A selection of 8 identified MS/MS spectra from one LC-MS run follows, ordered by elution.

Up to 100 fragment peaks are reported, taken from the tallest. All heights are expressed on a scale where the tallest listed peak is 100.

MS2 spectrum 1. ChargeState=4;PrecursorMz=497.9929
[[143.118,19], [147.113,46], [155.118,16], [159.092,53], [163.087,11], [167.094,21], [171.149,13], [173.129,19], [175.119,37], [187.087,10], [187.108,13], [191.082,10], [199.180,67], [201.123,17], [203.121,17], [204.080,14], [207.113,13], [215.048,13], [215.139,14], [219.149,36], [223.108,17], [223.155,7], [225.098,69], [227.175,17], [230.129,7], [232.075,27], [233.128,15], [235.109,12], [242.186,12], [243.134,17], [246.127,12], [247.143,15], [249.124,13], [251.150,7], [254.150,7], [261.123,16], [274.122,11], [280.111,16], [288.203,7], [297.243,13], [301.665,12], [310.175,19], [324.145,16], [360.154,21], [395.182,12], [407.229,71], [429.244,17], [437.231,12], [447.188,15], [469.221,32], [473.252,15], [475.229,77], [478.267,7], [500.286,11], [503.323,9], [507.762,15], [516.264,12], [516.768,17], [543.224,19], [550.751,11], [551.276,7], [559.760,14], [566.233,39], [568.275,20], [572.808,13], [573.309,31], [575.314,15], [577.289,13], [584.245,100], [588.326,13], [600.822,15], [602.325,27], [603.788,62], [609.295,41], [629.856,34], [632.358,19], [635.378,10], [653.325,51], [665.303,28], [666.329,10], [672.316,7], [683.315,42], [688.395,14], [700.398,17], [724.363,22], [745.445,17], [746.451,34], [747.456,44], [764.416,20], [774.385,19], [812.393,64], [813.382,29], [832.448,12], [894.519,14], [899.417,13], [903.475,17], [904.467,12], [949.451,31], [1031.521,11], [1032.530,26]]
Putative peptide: HSPFDVVAWHGNYAPYK as its M+1 isotope [99%]
Explained peaks: 147.113 is y1; 159.092 is imm W; 225.098 is b2; 310.175 is y2; 360.154 is internal PFD; 395.182 is internal AWH; 407.229 is y3; 447.188 is internal SPFD; 469.221 is b4; 475.229 is y8++; 478.267 is y4; 559.760 is y9-NH3++; 566.233 is b5-H2O; 568.275 is y9++; 584.245 is b5; 603.788 is y10++; 653.325 is y11++; 665.303 is b6-H2O; 683.315 is b6; 812.393 is y7; 949.451 is y8

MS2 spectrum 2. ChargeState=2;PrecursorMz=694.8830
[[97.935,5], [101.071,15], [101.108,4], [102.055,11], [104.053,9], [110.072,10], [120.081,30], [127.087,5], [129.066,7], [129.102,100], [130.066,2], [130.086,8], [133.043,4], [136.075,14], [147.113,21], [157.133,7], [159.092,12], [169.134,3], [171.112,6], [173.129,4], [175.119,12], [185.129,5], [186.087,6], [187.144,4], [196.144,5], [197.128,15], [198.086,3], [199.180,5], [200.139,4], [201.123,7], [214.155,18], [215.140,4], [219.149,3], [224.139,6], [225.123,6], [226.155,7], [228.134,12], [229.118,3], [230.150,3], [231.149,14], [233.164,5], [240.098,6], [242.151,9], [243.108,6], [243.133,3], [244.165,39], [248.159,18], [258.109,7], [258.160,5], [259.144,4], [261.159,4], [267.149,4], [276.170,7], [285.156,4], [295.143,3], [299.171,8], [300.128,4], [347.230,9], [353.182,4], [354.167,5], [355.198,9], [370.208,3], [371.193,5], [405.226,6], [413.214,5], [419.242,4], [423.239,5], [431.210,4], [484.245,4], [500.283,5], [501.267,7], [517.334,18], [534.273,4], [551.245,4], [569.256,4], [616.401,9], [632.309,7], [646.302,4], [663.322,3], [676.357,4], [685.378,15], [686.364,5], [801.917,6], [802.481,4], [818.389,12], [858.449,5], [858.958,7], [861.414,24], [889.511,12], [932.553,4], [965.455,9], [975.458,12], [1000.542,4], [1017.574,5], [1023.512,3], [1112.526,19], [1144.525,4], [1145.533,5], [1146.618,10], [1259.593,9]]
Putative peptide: QLEQSWVGLVTK as its M+1 isotope [99%]
Explained peaks: 101.071 is a1; 101.108 is imm K; 102.055 is imm E; 129.102 is y1-H2O; 130.086 is y1-NH3; 147.113 is y1; 159.092 is imm W; 214.155 is a2; 224.139 is b2-H2O; 225.123 is b2-NH3; 230.150 is y2-H2O; 242.151 is b2; 248.159 is y2; 347.230 is y3; 353.182 is b3-H2O; 354.167 is b3-NH3; 371.193 is b3; 500.283 is y9-H2O++; 517.334 is y5; 569.256 is b5-NH3; 616.401 is y6; 685.378 is precursor-H2O++; 802.481 is y7; 889.511 is y8; 1000.542 is y9-NH3; 1017.574 is y9; 1023.512 is b9-H2O; 1146.618 is y10

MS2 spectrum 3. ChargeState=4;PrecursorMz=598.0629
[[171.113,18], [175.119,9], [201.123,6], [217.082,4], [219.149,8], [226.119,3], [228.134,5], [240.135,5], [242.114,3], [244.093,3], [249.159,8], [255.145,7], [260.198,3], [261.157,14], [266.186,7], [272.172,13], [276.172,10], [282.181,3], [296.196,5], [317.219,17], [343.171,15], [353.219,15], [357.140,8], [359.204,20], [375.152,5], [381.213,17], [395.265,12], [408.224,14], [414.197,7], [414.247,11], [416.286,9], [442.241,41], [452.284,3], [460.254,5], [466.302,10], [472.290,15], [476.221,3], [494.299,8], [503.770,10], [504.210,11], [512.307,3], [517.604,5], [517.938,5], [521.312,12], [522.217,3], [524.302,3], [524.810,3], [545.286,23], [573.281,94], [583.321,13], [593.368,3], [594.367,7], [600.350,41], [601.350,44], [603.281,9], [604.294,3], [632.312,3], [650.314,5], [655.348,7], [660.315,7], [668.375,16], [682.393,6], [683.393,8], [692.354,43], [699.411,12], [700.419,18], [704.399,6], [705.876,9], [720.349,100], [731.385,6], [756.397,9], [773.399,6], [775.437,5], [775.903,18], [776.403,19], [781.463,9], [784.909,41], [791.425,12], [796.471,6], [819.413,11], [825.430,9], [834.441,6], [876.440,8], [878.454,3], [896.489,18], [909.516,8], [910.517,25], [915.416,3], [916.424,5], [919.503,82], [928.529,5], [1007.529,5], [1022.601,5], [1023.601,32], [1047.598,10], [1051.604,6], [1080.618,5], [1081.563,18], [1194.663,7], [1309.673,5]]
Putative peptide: RGEVMFVGTTDFKPGYWVGIK as its M+2 isotope [99%]
Explained peaks: 171.113 is internal GI; 217.082 is internal TD; 260.198 is y2; 276.172 is internal FK; 317.219 is y3; 343.171 is b3; 375.152 is internal GTTD; 414.247 is a4; 416.286 is y4; 442.241 is b4; 460.254 is y8++; 524.302 is y9++; 545.286 is a5; 573.281 is b5; 655.348 is y11++; 660.315 is internal PGYWVG; 692.354 is a6; 705.876 is y12++; 720.349 is b6; 756.397 is y13++; 775.903 is y14-H2O++; 776.403 is y14-NH3++; 784.909 is y14++; 791.425 is a7; 819.413 is b7; 825.430 is y15-H2O++; 834.441 is y15++; 876.440 is b8; 919.503 is y8; 1047.598 is y9; 1194.663 is y10

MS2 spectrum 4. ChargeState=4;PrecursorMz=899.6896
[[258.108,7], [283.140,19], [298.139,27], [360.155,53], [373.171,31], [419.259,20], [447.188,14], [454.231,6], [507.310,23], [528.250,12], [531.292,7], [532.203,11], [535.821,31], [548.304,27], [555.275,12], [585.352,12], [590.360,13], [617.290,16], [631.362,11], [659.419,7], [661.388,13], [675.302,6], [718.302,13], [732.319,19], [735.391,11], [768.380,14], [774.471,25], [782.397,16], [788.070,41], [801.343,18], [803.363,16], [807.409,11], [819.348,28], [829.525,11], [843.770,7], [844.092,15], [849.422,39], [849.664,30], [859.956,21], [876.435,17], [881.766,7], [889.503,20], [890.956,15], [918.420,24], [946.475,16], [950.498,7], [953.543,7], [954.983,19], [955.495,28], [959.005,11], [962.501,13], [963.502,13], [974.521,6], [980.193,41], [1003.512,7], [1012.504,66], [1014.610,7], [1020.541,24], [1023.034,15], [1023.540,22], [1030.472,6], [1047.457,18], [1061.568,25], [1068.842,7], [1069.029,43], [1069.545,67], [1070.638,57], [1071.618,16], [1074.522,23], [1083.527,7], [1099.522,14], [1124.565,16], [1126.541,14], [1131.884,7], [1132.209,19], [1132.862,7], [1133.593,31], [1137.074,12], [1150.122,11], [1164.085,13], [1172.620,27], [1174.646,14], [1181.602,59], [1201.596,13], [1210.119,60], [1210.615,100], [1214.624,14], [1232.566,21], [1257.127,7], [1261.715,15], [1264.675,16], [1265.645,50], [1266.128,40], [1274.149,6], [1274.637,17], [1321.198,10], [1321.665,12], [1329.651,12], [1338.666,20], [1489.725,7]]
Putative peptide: TVGDPFDSVEQGPQIDQEQFDKIMDLIESGKK as its M+2 isotope [98%]
Explained peaks: 258.108 is internal EQ; 283.140 is internal QGP; 360.155 is internal DPF; 373.171 is b4; 419.259 is y4; 447.188 is internal PFDS; 454.231 is internal PQID; 548.304 is y5; 617.290 is b6; 631.362 is y11++; 661.388 is y6; 675.302 is internal PFDSVE; 732.319 is b7; 774.471 is y7; 788.070 is y20+++; 801.343 is b8-H2O; 819.348 is b8; 889.503 is y8; 890.956 is y15++; 918.420 is b9; 946.475 is y16-NH3++; 954.983 is y16++; 1003.512 is y9-NH3; 1012.504 is y17++; 1020.541 is y9; 1047.457 is b10; 1069.029 is y18++; 1074.522 is y28+++; 1124.565 is y19-NH3++; 1131.884 is y30+++; 1172.620 is y20-H2O++; 1181.602 is y20++; 1201.596 is y21-NH3++; 1210.119 is y21++; 1210.615 is y21++ iso1; 1232.566 is b12; 1261.715 is y11; 1265.645 is y22-NH3++; 1274.149 is y22++; 1329.651 is y23-H2O++; 1338.666 is y23++

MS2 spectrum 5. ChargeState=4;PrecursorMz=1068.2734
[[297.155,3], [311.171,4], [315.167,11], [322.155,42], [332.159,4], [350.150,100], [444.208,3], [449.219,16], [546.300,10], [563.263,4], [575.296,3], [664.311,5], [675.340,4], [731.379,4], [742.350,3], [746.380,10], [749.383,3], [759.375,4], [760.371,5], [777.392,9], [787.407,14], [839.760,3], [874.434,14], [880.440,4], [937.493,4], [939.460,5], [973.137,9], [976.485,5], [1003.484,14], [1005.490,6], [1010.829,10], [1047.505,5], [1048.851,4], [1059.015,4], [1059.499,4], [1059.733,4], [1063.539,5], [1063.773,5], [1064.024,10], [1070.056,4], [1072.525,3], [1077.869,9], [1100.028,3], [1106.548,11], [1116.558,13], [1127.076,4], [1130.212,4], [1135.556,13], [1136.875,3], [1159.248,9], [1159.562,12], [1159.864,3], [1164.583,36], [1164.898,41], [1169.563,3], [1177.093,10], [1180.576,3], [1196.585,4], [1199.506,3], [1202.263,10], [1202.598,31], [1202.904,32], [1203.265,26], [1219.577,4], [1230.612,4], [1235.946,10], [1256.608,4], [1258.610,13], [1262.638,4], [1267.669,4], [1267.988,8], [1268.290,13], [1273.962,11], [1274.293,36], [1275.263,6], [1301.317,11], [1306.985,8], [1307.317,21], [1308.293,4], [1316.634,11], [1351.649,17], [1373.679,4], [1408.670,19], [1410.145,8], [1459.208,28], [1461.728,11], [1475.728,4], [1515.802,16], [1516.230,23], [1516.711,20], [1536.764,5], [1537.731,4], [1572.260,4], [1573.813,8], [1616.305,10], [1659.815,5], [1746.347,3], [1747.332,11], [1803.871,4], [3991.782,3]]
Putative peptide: YWVNTLSSSSLLTNADYTNHQIADLSEKLEQAESQVGR as its M+2 isotope [85%] or YWVNTLSSSSLLTN(+0.98)ADYTNHQIADLSEKLEQAESQVGR as its M+1 isotope [10%]
The 1 Da shift has two readings: isotope or deamidation.
Explained peaks under the best match: 297.155 is internal VNT-H2O; 315.167 is internal VNT; 322.155 is a2; 350.150 is b2; 444.208 is internal ESQV; 449.219 is b3; 546.300 is y5; 563.263 is b4; 664.311 is b5; 675.340 is y6; 746.380 is y7; 759.375 is b6-H2O; 760.371 is b6-NH3; 777.392 is b6; 787.407 is y14++; 874.434 is y8; 880.440 is y16++; 939.460 is y25+++; 973.137 is y26+++; 1003.484 is y9; 1010.829 is y27+++; 1106.548 is y30+++; 1116.558 is y10; 1135.556 is y31+++; 1164.583 is y32+++; 1177.093 is y21++; 1202.263 is y33+++; 1202.598 is y33+++ iso1; 1235.946 is y34+++; 1258.610 is y22++; 1273.962 is y35+++; 1274.293 is y35+++ iso1; 1306.985 is y36+++; 1307.317 is y36+++ iso1; 1351.649 is y24++; 1408.670 is y25++; 1459.208 is y26++; 1572.260 is y28++; 1573.813 is y14; 1746.347 is y32++

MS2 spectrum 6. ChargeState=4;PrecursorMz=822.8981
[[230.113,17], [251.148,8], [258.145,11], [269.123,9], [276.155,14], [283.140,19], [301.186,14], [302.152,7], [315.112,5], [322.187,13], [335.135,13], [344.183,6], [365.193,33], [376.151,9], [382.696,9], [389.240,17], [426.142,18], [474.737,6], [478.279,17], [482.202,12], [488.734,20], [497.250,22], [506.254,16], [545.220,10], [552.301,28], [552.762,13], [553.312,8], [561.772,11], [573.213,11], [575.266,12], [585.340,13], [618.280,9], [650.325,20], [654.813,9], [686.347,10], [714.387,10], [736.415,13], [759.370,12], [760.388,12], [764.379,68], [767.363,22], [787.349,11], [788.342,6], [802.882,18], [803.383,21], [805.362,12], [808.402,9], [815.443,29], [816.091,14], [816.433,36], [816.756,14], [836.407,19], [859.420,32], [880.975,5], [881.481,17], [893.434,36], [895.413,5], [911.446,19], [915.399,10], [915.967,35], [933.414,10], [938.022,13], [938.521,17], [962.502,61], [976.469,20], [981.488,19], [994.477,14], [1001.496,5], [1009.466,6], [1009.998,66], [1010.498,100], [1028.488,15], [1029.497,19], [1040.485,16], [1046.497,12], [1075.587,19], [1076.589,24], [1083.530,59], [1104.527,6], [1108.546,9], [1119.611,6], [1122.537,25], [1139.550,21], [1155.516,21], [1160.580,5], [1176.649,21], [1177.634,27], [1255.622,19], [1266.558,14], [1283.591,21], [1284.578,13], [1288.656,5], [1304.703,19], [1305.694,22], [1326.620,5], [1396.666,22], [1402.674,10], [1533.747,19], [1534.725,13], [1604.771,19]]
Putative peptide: LNHIGDWGTQFGMLIAHLQDEFPDYLEK as its M+1 isotope [99%]
Explained peaks: 230.113 is internal TQ; 251.148 is internal HI; 258.145 is y2-H2O; 276.155 is y2; 302.152 is internal GML; 322.187 is internal IAH; 365.193 is b3; 376.151 is internal PDY; 382.696 is y6++; 389.240 is y3; 478.279 is b4; 488.734 is b9-H2O++; 552.301 is y4; 552.762 is b10-H2O++; 561.772 is b10++; 618.280 is internal PDYLE; 650.325 is b6; 654.813 is b12-H2O++; 764.379 is y6; 767.363 is y12++; 802.882 is y13++; 803.383 is y13++ iso1; 836.407 is b7; 859.420 is y14++; 893.434 is b8; 911.446 is y7; 915.967 is y15++; 976.469 is b9-H2O; 981.488 is y16++; 994.477 is b9; 1001.496 is y17-NH3++; 1009.998 is y17++; 1010.498 is y17++ iso1; 1040.485 is y8; 1083.530 is y18++; 1104.527 is b10-H2O; 1122.537 is b10; 1155.516 is y9; 1266.558 is y10-NH3; 1283.591 is y10; 1326.620 is b12; 1396.666 is y11; 1533.747 is y12; 1604.771 is y13

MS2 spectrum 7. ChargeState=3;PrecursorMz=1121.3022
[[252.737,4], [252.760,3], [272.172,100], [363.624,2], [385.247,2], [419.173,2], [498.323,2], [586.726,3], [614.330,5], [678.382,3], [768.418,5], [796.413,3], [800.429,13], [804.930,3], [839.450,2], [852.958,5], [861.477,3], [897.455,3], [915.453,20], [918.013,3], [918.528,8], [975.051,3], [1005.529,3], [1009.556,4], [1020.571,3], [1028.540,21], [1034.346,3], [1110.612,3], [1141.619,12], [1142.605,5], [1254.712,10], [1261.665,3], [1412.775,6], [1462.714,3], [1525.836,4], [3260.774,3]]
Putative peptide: ILSNKPDLLDNQVTGLLLSAILLDSVNLDPR as its M+2 isotope [90%]
Explained peaks: 272.172 is y2; 385.247 is internal TGLL; 614.330 is y5; 768.418 is b7; 796.413 is b15-NH3++; 800.429 is y7; 804.930 is b15++; 852.958 is b16-NH3++; 861.477 is b16++; 897.455 is y8-H2O; 915.453 is y8; 918.013 is b17++; 1009.556 is b19-NH3++; 1028.540 is y9; 1141.619 is y10; 1254.712 is y11; 1412.775 is y13; 1525.836 is y14

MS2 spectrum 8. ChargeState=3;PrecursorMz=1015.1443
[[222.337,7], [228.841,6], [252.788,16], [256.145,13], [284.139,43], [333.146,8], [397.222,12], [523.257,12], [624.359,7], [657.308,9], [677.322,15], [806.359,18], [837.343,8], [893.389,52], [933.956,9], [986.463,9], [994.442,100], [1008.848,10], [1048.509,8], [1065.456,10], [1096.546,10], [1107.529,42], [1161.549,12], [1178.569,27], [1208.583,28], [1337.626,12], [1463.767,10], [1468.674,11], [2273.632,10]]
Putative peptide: GMGEESFVDLLPWLMETLTSENSSVDR as its M+1 isotope [90%]
Explained peaks: 256.145 is internal PW-CO; 284.139 is internal PW; 397.222 is internal LPW; 657.308 is internal PWLME; 677.322 is y6; 806.359 is y7; 837.343 is b8; 893.389 is y8; 994.442 is y9; 1065.456 is b10; 1107.529 is y10; 1208.583 is y11; 1337.626 is y12; 1468.674 is y13

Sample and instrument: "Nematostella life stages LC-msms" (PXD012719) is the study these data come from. Material from Nematostella vectensis was analysed. The digest was prepared with trypsin. Instrument = Q Exactive; fragmentation = HCD.